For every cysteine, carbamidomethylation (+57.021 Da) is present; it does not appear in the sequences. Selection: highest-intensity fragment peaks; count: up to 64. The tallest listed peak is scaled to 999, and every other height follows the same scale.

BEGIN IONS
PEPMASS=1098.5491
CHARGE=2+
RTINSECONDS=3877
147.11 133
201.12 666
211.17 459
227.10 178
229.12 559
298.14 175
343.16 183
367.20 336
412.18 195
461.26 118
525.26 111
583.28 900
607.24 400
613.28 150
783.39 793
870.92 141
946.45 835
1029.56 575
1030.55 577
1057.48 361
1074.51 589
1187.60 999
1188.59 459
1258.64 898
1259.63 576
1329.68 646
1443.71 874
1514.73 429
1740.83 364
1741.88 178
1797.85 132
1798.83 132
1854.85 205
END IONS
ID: DILGGPEANAALQYSISEGYK [99%]
Modified residues: none | Elemental formula: C97H150N24O34 | Precursor mass error: +4.1 ppm | Intensity explained: 73% | Bond coverage: 15 of 20 | Taxon: Brucella abortus | Neutral mass: 2195.084 Da
Peaks accounted for:
  147.11 y1
  201.12 a2
  227.10 int. PE
  229.12 b2
  298.14 int. PEA
  367.20 y3
  412.18 int. PEAN
  583.28 y5
  783.39 y7
  870.92 y16^2
  946.45 y8
  1057.48 y9-NH3
  1074.51 y9
  1187.60 y10
  1258.64 y11
  1329.68 y12
  1443.71 y13
  1514.73 y14
  1740.83 y16
  1797.85 y17
  1854.85 y18

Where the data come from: Sample source (organism): Brucella abortus. Sample details: strain: 104-M; material: cells. The proteins had been digested by trypsin. Recorded on Q Exactive.